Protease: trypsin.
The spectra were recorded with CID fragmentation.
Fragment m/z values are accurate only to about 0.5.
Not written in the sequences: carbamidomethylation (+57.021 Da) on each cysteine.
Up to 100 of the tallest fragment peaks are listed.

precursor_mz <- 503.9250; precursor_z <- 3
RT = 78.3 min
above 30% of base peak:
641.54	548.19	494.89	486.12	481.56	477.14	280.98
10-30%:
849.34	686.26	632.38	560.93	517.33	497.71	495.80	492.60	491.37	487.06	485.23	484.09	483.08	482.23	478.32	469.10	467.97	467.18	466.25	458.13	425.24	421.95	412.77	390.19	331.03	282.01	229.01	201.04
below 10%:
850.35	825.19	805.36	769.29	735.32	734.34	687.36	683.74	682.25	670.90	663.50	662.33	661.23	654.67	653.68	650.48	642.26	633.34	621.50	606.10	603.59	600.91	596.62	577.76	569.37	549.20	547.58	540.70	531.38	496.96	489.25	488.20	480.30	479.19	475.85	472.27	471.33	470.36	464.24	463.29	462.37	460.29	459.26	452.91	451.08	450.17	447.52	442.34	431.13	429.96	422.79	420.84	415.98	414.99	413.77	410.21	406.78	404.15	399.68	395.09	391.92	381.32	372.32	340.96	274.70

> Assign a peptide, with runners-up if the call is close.
DIAMAALYLASDAGK
Confidence in the match: firm
Close rivals: none in contention

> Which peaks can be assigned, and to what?
390.19  y4
477.14  y5
548.19  y6
661.23  y7
331.03  y7(2+)
412.77  y8(2+)
641.54  y13(2+)
229.01  b2
686.26  b7
849.34  b8
425.24  b8(2+)
481.56  b9(2+)
517.33  b10(2+)
560.93  b11(2+)
682.25  b14(2+)
484.09  b5-H2O
201.04  a2
478.32  y5 13C
549.20  y6 13C
662.33  y7 13C
850.35  b8 13C

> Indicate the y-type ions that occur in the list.
y4, y5, y6, y7, y8 and y13.

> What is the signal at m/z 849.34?
The peak at m/z 849.34 comes from b8, that is, the first 8 residues (DIAMAALY), charge 1+.